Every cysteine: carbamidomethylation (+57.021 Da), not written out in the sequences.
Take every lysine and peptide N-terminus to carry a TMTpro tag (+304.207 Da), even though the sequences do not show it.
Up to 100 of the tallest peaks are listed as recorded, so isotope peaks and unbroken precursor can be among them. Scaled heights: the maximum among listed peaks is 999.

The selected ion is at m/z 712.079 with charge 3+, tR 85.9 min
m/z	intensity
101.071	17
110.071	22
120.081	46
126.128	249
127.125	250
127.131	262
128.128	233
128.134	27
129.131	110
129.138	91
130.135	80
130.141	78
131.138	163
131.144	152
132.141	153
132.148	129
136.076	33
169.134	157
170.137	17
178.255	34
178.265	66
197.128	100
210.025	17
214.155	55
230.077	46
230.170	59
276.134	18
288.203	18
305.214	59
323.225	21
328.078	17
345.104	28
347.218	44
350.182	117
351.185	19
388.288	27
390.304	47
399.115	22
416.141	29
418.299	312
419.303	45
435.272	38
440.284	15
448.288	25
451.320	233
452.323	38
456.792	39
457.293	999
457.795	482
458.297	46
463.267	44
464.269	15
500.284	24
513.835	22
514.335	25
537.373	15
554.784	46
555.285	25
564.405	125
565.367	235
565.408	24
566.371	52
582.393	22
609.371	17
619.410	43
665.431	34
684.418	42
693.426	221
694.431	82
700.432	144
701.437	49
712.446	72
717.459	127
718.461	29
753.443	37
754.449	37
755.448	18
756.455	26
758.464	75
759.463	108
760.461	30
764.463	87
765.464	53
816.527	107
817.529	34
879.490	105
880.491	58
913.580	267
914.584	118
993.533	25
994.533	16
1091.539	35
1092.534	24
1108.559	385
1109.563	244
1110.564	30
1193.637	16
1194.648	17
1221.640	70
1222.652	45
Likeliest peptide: LFQADNDLPVH[+15.9949]LK
Est. probability: 0.90
Modifications: oxidation on H11
Molecular formula: C85[13C]14H158N20[15N]4O27
Matched intensity: 87%
Bonds covered: 12 of 12
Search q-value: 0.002
Protein match: Cytochrome c oxidase subunit 7A1, mitochondrial (Cox7a1, P56392)
Taxon: Mus musculus
Matched peaks: imm. Q 101.071, imm. H 110.071, imm. F 120.081, reporter 126.128, reporter 127.125, reporter 127.131, reporter 128.128, reporter 128.134, reporter 129.131, reporter 129.138, reporter 130.135, reporter 130.141, reporter 131.138, reporter 131.144, reporter 132.141, reporter 132.148, int. PV-CO 169.134, int. PV-CO iso1 170.137, int. PV 197.128, int. DN 230.077, int. FQ 276.134, cleaved tag 305.214, int. DND 345.104, int. PVH[+15.9949] 350.182, int. PVH[+15.9949] iso1 351.185, a1+ 390.304, int. ADND 416.141, b1+ 418.299, b1+ iso1 419.303, y1+ 451.320, y1+ iso1 452.323, y5++ 457.293, y5++ iso1 457.795, y5++ iso2 458.297, int. LPVH[+15.9949] 463.267, int. LPVH[+15.9949] iso1 464.269, y6++ 513.835, y6++ iso1 514.335, a2+ 537.373, y2+ 564.405, b2+ 565.367, y2+ iso1 565.408, b2+ iso1 566.371, a3+ 665.431, b3+ 693.426, b3+ iso1 694.431, y3-NH3+ 700.432, y3-NH3+ iso1 701.437, y3+ 717.459, y3+ iso1 718.461, b4+ 764.463, b4+ iso1 765.464, y4+ 816.527, y4+ iso1 817.529, b5+ 879.490, b5+ iso1 880.491, y5+ 913.580, y5+ iso1 914.584, b6+ 993.533, b6+ iso1 994.533, b7-NH3+ 1091.539, b7-NH3+ iso1 1092.534, b7+ 1108.559, b7+ iso1 1109.563, b7+ iso2 1110.564, b8+ 1221.640, b8+ iso1 1222.652

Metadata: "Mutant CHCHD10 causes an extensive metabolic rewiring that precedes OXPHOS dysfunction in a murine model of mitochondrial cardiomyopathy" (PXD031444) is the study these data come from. Species sampled: Mus musculus. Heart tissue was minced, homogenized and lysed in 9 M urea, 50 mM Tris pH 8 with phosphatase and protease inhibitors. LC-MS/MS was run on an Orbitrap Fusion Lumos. Experimental condition: material: heart. Digestion was done with trypsin. Instrument: Orbitrap Fusion Lumos (fragmentation by HCD).